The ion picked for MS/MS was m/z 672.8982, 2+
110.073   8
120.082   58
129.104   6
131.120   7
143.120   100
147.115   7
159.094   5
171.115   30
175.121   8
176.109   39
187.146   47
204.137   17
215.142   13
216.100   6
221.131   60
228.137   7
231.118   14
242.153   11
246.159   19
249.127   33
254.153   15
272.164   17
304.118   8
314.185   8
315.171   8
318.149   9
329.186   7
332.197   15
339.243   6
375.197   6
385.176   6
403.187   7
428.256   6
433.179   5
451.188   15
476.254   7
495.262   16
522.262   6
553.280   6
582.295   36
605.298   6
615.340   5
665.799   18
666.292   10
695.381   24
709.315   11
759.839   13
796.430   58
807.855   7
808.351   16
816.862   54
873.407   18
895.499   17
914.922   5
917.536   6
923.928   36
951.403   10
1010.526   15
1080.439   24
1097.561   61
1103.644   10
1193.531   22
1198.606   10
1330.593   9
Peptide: LQSVTQEVIISK
Estimated probability: 0.90
Mods: none; Formula: C59H105N15O20; Error: +11.8 ppm; Matched intensity: 4%; Bonds covered: 4 of 11; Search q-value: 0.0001; Residues the ladder does not order: L1-Q2, T5-S11
Peak assignments: y1-H2O = 129.104; y1 = 147.115; b2 = 242.153; b3 = 329.186; b4 = 428.256; y8 = 917.536; y10 = 1103.644
Likely interfering peptide: FTSDVTLSYQGK, charge 2, m/z 673.34; its peaks: y2 = 204.137; b2 = 249.127; y3 = 332.197; b4 = 451.188; y4 = 495.262; y5 = 582.295; y6 = 695.381; y7 = 796.430; y8 = 895.499; y9 = 1010.526; y10 = 1097.561; y11 = 1198.606

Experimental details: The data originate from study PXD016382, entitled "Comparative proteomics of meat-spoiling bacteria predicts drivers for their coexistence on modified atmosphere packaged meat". Five meat-spoiling bacteria (Brochothrix thermosphacta and four lactic acid bacteria of the genera Carnobacterium and Leuconostoc) were grown in a meat simulation medium under constant aeration with air, 100% N2, 30% CO2/70% O2 or 30% CO2/70% N2. The study asks how oxygen and carbon dioxide reshape each species' proteome, using label-free quantitative proteomics of exponential-phase cells from triplicate cultures. Experimental condition: material: bacterial cells; medium: meat simulation medium; time: exponential growth phase. Protein digestion was performed with trypsin. MS instrument: Q Exactive HF-X | fragmentation: HCD.